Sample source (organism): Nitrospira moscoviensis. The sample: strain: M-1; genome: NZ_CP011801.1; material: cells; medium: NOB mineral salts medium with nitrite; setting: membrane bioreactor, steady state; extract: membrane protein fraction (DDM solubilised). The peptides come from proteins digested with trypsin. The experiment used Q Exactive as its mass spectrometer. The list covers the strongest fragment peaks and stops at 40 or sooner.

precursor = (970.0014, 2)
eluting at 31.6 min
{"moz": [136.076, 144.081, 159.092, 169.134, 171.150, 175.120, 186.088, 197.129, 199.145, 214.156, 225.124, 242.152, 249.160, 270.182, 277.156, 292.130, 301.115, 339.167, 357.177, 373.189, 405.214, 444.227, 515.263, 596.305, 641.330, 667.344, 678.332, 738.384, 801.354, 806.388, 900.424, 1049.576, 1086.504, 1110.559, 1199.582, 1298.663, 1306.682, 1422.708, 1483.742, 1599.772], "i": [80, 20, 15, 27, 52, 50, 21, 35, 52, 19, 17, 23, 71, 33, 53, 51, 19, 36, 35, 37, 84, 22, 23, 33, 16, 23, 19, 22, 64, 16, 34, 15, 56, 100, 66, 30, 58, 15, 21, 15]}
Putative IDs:
#1 VVAADGQVLWVGNYYER: strong
Molecular formula: C89H131N23O26
Calculated mass: 1937.9636 Da
Mass error: +12.7 ppm
Share of listed intensity explained: 44%
Bonds covered: 9 of 16
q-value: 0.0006
Protein: Lipoprotein (NITMOv2_0841, A0A0K2G8H7)
Precursor neutral mass: 1937.988 Da
Stretches of unproven order: A4-D5, G6-Q7, G12-E16
Fragment annotation: 175.120 = y1, 801.354 = y6, 900.424 = y7, 1086.504 = y8, 1199.582 = y9, 1298.663 = y10, 1483.742 = y12, 199.145 = b2, 270.182 = b3, 641.330 = b7, 171.150 = a2, 242.152 = internal VAA, 301.115 = internal DGQ, 357.177 = internal VAAD, 136.076 = Y immonium, 159.092 = W immonium